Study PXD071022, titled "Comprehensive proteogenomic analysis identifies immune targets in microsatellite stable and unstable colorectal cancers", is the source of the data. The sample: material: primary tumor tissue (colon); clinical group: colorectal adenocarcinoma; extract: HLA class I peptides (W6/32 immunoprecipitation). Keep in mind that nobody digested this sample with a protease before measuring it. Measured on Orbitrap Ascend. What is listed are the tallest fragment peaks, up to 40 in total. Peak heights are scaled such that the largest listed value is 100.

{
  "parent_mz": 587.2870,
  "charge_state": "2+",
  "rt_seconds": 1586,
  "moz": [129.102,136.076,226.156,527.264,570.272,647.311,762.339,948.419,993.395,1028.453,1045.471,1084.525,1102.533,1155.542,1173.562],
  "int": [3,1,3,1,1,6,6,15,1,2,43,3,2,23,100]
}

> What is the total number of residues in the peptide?
Residues: 10.

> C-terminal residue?
Alanine [A].

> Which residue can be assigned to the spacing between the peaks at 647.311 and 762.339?
They sit 115.028 apart, and that matches aspartate (D) (residue mass 115.027).

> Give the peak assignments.
y6 = 647.311, y7 = 762.339, y8 = 948.419, y9 = 1045.471, b2 = 226.156, b4 = 527.264, b9 = 1084.525, y9-NH3 = 1028.453, prec = 1173.562

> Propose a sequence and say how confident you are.
#1 KPWDSRGQEA (high, 99%)